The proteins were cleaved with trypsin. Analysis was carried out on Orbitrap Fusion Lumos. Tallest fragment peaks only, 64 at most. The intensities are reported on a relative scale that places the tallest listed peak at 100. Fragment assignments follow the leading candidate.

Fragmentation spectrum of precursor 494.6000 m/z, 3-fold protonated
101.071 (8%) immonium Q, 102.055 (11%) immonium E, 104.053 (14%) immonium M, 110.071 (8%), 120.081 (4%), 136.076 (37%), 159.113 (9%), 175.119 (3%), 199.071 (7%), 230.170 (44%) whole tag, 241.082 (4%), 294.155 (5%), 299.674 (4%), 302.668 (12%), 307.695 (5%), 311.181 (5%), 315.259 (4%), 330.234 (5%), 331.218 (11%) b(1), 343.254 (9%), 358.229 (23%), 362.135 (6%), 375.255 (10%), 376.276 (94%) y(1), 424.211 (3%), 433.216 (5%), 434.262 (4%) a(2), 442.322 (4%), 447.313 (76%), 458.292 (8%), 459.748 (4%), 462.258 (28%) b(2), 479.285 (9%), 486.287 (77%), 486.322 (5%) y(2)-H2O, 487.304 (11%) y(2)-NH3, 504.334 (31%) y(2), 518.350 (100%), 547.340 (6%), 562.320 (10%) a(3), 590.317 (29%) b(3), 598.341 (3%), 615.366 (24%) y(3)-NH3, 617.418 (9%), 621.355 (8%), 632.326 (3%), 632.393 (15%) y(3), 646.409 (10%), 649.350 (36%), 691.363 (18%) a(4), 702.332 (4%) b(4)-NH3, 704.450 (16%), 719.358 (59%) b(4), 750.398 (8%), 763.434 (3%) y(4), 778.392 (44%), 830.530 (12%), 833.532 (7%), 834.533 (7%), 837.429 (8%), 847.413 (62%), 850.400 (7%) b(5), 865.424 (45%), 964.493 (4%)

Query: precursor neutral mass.
1480.778 Da; that is (m/z − 1.00728) times 3.

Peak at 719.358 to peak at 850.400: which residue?
The interval measures 131.042 and matches methionine (M), residue mass 131.040.

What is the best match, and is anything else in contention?
[TMT6plex]-TMQEMQQK[TMT6plex] 0.99

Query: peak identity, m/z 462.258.
The peak at m/z 462.258 is the ion b(2), which here means the first 2 residues (TM), charge 1+.

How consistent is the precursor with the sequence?
Calculated m/z 494.6001 implies an error of -0.1 ppm.

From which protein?
Actinin alpha 4 (ACTN4, A0ABI8AA22), residues 437 to 444.

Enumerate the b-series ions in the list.
b1, b2, b3, b4 and b5.